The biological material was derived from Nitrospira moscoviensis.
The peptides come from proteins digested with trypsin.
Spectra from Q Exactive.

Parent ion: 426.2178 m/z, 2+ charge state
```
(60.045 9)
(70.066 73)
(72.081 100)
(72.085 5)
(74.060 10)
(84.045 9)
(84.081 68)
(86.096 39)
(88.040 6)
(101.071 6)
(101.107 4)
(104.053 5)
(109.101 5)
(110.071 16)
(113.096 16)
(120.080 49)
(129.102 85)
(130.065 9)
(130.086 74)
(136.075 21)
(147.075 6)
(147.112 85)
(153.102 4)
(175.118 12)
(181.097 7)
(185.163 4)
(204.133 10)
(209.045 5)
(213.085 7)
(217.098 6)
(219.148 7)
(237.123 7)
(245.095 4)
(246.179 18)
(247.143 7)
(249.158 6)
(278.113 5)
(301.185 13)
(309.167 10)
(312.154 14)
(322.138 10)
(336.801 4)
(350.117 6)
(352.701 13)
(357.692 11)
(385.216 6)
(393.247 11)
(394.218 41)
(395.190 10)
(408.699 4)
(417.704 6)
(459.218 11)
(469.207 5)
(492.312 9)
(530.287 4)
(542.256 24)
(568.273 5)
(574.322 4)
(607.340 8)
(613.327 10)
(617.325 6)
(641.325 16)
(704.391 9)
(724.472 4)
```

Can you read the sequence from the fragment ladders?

A precursor at m/z 426.2178 with charge 2+ means a neutral mass of 850.421 Da.

Starting from water plus a proton (19.018), the y series reads from the C-terminus:
y1 147.112: +128.094 = K
y2 246.179: +99.067 = V
y3 393.247: +147.068 = F
y4 492.312: +99.065 = V
y5 607.340: +115.028 = D
y6 704.391: +97.051 = P
Taking the last y ion from MH+ leaves 147.04 = M(+15.99)

Calculated mass 850.426 Da; matched peptide M(+15.99)PDVFVK.

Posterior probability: 99%
Fragment assignments:
147.112	y1
246.179	y2
393.247	y3
492.312	y4
607.340	y5
704.391	y6
352.701	y6^2
245.095	b2
129.102	y1-H2O
130.086	y1-NH3
181.097	b2-CH4SO
395.190	b4-CH4SO
542.256	b5-CH4SO
641.325	b6-CH4SO
217.098	a2
394.218	p-CH4SO^2
417.704	p-NH3^2
213.085	internal PD
219.148	internal VF-CO
247.143	internal VF
312.154	internal PDV
459.218	internal PDVF
70.066	immonium P
72.081	immonium V
84.081	immonium K-NH3
88.040	immonium D
101.107	immonium K
104.053	immonium M
120.080	immonium F